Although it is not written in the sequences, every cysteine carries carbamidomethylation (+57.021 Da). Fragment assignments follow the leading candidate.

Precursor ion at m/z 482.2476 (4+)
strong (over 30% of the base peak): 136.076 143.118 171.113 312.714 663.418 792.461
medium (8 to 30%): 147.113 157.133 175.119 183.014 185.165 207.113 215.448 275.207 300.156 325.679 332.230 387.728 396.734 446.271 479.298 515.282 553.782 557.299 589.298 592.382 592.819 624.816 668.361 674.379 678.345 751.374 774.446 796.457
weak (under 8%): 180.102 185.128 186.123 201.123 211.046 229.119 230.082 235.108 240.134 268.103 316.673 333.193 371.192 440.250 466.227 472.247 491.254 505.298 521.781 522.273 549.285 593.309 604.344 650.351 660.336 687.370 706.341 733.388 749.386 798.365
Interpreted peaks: 147.113 = y1, 275.207 = y2, 505.298 = y4, 668.361 = y5, 796.457 = y6, 472.247 = y7(2+), 553.782 = y8(2+), 589.298 = y9(2+), 624.816 = y10(2+), 706.341 = y11(2+), 185.128 = b2, 515.282 = b5, 678.345 = b6, 749.386 = b7, 650.351 = y5-18, 325.679 = y5-18(2+), 440.250 = y7-64(2+), 521.781 = y8-64(2+), 557.299 = y9-64(2+), 592.819 = y10-64(2+), 798.365 = y13-18(2+), 660.336 = b6-18, 157.133 = a2, 136.076 = imm Y
Assignment: ALKDSYAAYM[+15.9949]KYTEKK
Assignment confidence: 99%
Modifications: oxidation on M10
Monoisotopic mass: 1924.9605 Da
Mass error: +0.4 ppm
Share of listed intensity explained: 34%
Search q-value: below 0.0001
Protein: Imm downregulated 23 (Esi_0085_0010, D7G7Q2)
Protein positions: 147-162
Measured neutral mass: 1924.961 Da

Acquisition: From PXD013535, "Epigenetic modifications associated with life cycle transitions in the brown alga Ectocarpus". In terms of species, the sample is from Ectocarpus siliculosus. Sample conditions: strain: Ec32; material: histones from isolated nuclei; extract: acid-extracted histones, SDS-PAGE gel band, protease digest. Protease: trypsin. The fragmentation method was HCD, and the measurements were made on Q Exactive HF-X.